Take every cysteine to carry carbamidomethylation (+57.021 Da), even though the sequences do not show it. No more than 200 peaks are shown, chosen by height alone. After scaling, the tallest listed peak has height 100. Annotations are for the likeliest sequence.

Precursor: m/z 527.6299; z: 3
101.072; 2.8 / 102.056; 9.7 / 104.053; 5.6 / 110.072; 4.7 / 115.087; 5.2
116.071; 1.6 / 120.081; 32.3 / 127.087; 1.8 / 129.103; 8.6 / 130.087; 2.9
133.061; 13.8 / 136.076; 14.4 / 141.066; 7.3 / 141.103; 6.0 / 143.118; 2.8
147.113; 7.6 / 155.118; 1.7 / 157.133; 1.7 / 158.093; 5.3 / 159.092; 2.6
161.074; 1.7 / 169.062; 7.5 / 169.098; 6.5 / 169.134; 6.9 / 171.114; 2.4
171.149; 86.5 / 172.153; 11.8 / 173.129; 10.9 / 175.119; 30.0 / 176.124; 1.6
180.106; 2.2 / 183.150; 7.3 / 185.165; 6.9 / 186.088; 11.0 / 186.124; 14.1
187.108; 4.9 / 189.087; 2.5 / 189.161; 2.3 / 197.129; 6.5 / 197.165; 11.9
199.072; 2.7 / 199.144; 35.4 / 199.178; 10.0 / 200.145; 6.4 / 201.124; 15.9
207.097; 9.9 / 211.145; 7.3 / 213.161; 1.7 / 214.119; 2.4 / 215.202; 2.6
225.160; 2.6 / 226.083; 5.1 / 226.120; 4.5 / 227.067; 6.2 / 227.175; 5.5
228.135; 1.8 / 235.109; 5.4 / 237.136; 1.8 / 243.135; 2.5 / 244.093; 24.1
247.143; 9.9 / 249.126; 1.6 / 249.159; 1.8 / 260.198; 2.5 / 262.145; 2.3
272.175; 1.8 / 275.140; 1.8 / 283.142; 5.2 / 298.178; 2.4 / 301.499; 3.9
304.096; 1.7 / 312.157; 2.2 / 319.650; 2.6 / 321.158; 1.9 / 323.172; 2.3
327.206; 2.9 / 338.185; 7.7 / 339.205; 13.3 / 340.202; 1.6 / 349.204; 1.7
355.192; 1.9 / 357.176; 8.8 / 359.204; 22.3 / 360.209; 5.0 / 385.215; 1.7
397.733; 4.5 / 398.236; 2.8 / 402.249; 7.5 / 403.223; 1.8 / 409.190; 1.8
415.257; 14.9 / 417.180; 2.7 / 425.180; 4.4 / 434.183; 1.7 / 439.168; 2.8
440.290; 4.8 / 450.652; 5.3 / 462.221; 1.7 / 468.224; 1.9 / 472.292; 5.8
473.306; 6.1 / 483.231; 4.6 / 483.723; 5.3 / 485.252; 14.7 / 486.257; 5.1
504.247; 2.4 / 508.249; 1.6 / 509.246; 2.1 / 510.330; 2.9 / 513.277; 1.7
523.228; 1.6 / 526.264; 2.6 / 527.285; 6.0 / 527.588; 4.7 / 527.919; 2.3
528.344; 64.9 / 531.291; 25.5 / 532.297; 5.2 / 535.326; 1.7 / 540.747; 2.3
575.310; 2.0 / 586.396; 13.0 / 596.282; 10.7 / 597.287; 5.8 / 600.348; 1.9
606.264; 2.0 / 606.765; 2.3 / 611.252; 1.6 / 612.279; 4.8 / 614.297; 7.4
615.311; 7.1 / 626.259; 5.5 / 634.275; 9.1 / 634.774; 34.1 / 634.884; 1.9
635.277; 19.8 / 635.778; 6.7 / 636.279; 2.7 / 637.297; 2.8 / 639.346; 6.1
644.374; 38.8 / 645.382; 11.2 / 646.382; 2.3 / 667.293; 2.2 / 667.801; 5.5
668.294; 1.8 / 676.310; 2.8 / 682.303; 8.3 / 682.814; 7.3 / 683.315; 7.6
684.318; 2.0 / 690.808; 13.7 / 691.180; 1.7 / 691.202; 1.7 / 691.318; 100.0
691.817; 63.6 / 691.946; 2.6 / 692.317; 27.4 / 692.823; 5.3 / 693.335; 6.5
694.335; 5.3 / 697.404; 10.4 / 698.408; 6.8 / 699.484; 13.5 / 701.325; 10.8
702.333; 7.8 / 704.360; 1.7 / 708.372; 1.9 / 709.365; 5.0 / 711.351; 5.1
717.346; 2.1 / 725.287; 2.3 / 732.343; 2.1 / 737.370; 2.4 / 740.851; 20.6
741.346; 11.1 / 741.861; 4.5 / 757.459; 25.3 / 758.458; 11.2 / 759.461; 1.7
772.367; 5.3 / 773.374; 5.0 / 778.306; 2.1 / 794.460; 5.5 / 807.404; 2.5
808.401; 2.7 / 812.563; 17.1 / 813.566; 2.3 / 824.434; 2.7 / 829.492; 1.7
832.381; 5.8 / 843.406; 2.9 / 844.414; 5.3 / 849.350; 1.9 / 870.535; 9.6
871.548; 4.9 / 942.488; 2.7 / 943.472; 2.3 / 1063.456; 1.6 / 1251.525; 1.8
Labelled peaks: 175.119 -> y1, 402.249 -> y3, 531.291 -> y4, 644.374 -> y5, 757.459 -> y6, 870.535 -> y7, 186.088 -> b2, 283.142 -> b3, 468.224 -> b5, 612.279 -> b7, 711.351 -> b8, 824.434 -> b9, 385.215 -> y3-NH3, 513.277 -> y4-H2O, 169.062 -> b2-NH3, 693.335 -> b8-H2O, 807.404 -> b9-NH3, 158.093 -> a2, 102.056 -> Imm-E, 176.124 -> y1 isotope, 532.297 -> y4 isotope, 645.382 -> y5 isotope, 646.382 -> y5 2nd isotope, 694.335 -> b8-H2O isotope, 758.458 -> y6 isotope, 759.461 -> y6 2nd isotope
ID: ANPANGSVILLENLR
Estimated confidence: 0.99
PTMs: none
Chemical formula: C68H117N21O22
Theoretical neutral mass: 1579.8682 Da
Error: -0.2 ppm
Intensity explained: 15%
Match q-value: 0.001
Protein: Phosphoglycerate kinase (PGK, P51903)
Species: Gallus gallus
Measured neutral mass: 1579.868 Da
Order not fixed by the main ion series: A1-N2, A4-N5, G6-S7, N13-L14

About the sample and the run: Experimental condition: organism: Gallus gallus; fraction: high-pH fraction 7. Proteolytic enzyme: trypsin. Instrument = Q Exactive; fragmentation = HCD.